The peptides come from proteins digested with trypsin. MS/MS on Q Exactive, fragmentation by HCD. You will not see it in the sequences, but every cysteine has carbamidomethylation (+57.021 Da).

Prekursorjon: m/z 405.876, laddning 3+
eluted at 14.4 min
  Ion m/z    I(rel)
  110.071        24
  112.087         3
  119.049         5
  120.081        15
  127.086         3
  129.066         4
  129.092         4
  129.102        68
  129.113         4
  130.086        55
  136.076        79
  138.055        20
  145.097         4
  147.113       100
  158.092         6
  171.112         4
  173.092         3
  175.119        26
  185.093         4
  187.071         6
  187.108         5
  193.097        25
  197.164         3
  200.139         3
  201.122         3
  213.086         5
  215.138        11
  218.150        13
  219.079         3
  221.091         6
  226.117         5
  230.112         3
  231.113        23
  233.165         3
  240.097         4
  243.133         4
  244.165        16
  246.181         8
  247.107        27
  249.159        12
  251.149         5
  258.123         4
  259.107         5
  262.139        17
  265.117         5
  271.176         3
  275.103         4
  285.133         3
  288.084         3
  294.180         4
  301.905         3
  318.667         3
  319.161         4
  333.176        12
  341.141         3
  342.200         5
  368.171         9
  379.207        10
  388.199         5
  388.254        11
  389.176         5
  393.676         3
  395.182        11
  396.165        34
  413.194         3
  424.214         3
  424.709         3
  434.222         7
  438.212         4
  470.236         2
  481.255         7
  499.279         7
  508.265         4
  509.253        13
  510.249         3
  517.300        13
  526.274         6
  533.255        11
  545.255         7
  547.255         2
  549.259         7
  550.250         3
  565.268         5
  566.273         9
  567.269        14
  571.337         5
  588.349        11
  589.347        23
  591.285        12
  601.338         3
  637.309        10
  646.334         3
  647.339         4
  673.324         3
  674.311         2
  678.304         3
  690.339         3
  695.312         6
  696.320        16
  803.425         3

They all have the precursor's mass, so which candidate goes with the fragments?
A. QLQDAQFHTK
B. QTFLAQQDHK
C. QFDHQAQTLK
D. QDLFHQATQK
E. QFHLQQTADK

(E)
Counting the matched b and y ions gives 1 for A, 2 for B, 1 for C, 1 for D and 8 for E.

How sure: very high
Assigned peaks:
147.113,y1
262.139,y2
333.176,y3
434.222,y4
690.339,y6
803.425,y7
413.194,b3
526.274,b4
129.102,y1-H2O
130.086,y1-NH3
545.255,y5-NH3
258.123,b2-H2O
259.107,b2-NH3
395.182,b3-H2O
396.165,b3-NH3
508.265,b4-H2O
509.253,b4-NH3
637.309,b5-NH3
318.667,b5-H2O++
319.161,b5-NH3++
379.207,HLQ internal
110.071,H immonium
120.081,F immonium